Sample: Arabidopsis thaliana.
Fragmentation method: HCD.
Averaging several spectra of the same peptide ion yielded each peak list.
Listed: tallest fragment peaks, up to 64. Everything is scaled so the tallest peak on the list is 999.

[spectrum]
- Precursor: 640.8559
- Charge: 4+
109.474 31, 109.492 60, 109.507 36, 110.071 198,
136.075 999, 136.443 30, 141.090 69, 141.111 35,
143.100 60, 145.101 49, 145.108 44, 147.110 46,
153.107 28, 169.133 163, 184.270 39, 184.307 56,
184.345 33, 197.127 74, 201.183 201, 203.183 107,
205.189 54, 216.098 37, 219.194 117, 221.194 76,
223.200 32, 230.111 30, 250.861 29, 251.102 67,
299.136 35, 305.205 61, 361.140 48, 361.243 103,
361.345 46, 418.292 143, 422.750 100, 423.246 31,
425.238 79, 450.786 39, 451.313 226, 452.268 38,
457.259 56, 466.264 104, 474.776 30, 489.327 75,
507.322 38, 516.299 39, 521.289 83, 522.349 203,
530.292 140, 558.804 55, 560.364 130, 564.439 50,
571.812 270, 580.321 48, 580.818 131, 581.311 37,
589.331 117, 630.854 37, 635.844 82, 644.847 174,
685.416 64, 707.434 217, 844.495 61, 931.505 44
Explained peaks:
imm H: 110.07
imm Y: 136.08
int(PV-CO): 169.13
int(PV): 197.13
int(SQ): 216.10
int(QT): 230.11
tag ion: 305.21
b(1): 418.29
b(5)(2+): 422.75
b(5)(2+) isotope: 423.25
int(PVID): 425.24
y(1): 451.31
b(6)-H2O(2+): 457.26
b(6)(2+): 466.26
b(2): 489.33
b(7)-H2O(2+): 521.29
y(2): 522.35
b(7)(2+): 530.29
b(3): 560.36
b(8)-H2O(2+): 571.81
b(8)(2+): 580.82
b(8)(2+) isotope: 581.31
b(9)-H2O(2+): 635.84
b(9)(2+): 644.85
y(3): 685.42
b(4): 707.43
b(5): 844.50
b(6): 931.51
Possible sequences:
- (+304.21)-LAAFHSQTQPVIDYYAK(+304.21) 99%
Elemental formula: C105[13C]14H182N28[15N]2O32
From protein: Adenylate kinase 4 (ADK1, O82514)
Protein positions: 205-221